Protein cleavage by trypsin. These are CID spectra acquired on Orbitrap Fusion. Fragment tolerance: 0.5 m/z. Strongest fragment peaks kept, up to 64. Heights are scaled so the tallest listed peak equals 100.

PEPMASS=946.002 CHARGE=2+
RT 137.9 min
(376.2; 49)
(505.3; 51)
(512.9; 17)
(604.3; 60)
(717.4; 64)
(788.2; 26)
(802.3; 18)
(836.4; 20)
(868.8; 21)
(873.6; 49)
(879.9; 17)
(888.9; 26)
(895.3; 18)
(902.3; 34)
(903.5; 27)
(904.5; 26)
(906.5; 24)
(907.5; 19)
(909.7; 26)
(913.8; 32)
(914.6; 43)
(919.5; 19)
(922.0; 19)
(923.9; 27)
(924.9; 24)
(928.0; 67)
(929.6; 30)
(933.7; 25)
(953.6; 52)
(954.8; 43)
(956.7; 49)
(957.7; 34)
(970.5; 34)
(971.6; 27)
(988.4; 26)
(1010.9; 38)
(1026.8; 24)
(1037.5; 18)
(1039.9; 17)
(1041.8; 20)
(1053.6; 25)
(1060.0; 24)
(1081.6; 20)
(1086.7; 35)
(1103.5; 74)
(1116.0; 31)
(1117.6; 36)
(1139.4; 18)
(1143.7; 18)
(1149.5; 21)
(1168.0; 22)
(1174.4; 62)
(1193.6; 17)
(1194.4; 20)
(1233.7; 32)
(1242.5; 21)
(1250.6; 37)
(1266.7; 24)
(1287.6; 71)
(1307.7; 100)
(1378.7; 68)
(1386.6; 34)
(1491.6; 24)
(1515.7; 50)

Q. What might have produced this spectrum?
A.
- NADVIAGFDDGVIVEK(tmt), 99%

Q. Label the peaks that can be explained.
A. y1 at 376.2 | y2 at 505.3 | y3 at 604.3 | y4 at 717.4 | b8 at 788.2 | y6 at 873.6 | y15-H2O^2 at 879.9 | y15^2 at 888.9 | y7 at 988.4 | y8 at 1103.5 | b12 at 1174.4 | y9 at 1250.6 | b13 at 1287.6 | y10 at 1307.7 | y11 at 1378.7 | b14 at 1386.6 | y12 at 1491.6 | b15 at 1515.7

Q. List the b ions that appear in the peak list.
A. b8, b12, b13, b14 and b15.

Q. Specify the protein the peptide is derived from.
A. ATP-dependent translocase ABCB1 (ABCB1, P08183), residues 594 to 609.

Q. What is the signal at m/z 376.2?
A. m/z 376.2 is assigned as y1, that is, the last residue (K), charge 1+.